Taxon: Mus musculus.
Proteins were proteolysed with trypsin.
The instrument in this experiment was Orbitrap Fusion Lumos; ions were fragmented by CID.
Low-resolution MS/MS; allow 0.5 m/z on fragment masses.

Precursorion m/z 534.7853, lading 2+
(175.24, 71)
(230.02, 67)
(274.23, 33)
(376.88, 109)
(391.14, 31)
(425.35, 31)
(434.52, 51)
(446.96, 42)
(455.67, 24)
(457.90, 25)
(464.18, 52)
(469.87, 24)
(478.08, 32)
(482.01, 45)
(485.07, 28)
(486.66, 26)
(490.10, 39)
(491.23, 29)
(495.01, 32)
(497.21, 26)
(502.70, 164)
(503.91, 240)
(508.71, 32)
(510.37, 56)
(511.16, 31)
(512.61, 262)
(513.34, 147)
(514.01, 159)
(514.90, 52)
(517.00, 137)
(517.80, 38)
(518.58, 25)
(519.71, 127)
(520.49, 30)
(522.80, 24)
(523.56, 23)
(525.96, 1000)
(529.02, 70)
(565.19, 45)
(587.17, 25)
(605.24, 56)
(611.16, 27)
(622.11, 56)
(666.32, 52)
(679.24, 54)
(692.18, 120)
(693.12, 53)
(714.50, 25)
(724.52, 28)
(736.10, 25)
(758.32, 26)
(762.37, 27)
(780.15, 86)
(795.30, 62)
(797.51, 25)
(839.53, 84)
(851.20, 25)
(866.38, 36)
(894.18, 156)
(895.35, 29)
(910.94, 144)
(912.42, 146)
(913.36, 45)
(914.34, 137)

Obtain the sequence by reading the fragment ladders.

The precursor appears at m/z 534.7853 with charge 2+; its neutral mass is 1067.556 Da.

b-ion series, N-terminus onward, starting at 1.007 (a proton):
b1 376.88: +375.87 = F with the terminal +229.16
b2 464.18: +87.30 = S
b3 565.19: +101.01 = T
b4 622.11: +56.92 = G
b5 679.24: +57.13 = G
b6 780.15: +100.91 = T
b7 894.18: +114.03 = N
Gap between the last b ion and the whole peptide (MH+, less water): 156.37 = R

The peptide (+229.16)-FSTGGTNR is the match, with a theoretical mass of 1067.556 Da.

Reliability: 99%
What each peak is:
b1 376.88
b2 464.18
y5 503.91
precursor-H2O++ 525.96
b3 565.19
y6-H2O 587.17
b4 622.11
b5 679.24
y7 692.18
y7 isotope 693.12
b6 780.15
b7 894.18
b7 isotope 895.35